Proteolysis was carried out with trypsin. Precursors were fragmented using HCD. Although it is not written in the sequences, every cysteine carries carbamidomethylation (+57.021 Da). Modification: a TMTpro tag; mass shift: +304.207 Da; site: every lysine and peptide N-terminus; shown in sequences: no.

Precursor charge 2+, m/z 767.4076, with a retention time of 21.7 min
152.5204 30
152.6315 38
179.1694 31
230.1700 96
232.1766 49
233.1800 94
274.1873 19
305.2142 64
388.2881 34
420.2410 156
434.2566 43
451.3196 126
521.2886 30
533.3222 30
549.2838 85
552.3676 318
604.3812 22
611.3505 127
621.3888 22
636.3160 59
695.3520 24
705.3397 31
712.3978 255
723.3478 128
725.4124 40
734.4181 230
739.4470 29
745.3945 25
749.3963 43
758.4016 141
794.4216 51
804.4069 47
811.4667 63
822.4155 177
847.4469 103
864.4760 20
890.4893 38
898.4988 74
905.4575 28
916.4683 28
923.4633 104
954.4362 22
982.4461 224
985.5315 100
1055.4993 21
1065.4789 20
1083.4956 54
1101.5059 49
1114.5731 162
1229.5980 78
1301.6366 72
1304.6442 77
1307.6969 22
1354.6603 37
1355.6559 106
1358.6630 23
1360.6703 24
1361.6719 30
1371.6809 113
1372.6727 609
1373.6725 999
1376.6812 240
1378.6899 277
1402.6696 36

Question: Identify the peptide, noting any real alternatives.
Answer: DESSVTCK (very high)

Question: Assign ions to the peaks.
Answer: 451.3196 (y1) | 611.3505 (y2) | 712.3978 (y3) | 811.4667 (y4) | 898.4988 (y5) | 985.5315 (y6) | 1114.5731 (y7) | 420.2410 (b1) | 549.2838 (b2) | 636.3160 (b3) | 723.3478 (b4) | 822.4155 (b5) | 923.4633 (b6) | 1083.4956 (b7) | 705.3397 (b4-H2O) | 804.4069 (b5-H2O) | 905.4575 (b6-H2O) | 1065.4789 (b7-H2O) | 521.2886 (a2) | 695.3520 (a4) | 794.4216 (a5) | 1055.4993 (a7) | 758.4016 (prec-H2O++) | 305.2142 (intact tag)

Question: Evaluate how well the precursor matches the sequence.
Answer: Since the calculated m/z is 767.4074, the error works out to +0.3 ppm.

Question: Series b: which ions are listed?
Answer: b1, b2, b3, b4, b5, b6 and b7.

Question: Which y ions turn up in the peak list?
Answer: y1, y2, y3, y4, y5, y6 and y7.

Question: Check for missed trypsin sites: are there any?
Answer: It has none.